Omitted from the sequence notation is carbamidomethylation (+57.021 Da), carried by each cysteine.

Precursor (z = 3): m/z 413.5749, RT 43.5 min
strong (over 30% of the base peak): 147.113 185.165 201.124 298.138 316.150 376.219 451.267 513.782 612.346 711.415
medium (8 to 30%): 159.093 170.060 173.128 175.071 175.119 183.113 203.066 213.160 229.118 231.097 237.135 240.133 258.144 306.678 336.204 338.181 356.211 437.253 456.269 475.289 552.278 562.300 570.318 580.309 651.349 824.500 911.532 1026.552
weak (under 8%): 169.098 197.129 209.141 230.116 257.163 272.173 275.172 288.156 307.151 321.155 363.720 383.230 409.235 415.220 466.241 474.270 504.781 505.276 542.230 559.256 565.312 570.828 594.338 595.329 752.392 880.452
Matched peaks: y1 at 147.113, internal-SI-CO at 173.128, internal-DS-CO at 175.071, internal-SI-H2O at 183.113, a2 at 185.165, internal-SI at 201.124, internal-DS at 203.066, internal-VH-CO at 209.141, b2 at 213.160, internal-LD at 229.118, internal-VH at 237.135, y2-H2O at 257.163, y2-NH3 at 258.144, y2 at 275.172, internal-LDS-H2O at 298.138, y5++ at 306.678, internal-LDS at 316.150, internal-VHV at 336.204, internal-HVT at 338.181, y6++ at 356.211, y3 at 376.219, b4 at 415.220, internal-SIVH at 437.253, y8++ at 456.269, internal-HVTQ at 466.241, y4 at 475.289, y9-H2O++ at 504.781, y9++ at 513.782, y5-H2O at 594.338, y5 at 612.346, y6 at 711.415, y7 at 824.500, y8 at 911.532, y9 at 1026.552
Putative peptide: VLDSIVHVTQK
Confidence: very high, 99%
Modifications: none
Calculated monoisotopic mass: 1237.7030 Da
Error: -0.1 ppm
Matched intensity: 74%
Cleavages seen: 9 of 10
Protein: Apolipoprotein B-100 (Apob, E9Q414)
Residues: 4115-4125
Precursor neutral mass: 1237.703 Da
Order taken from the database: V1-L2

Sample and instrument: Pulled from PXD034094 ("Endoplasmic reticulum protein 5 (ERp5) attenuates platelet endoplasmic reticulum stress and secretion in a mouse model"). The sample was obtained from Mus musculus. Conditions of this sample: genotype: wild type; material: platelet releasate; treatment: thrombin 0.5 U/ml; time: 5 min; sex: male. Digest: trypsin. Fragmentation was carried out by HCD, with Q Exactive HF as the instrument.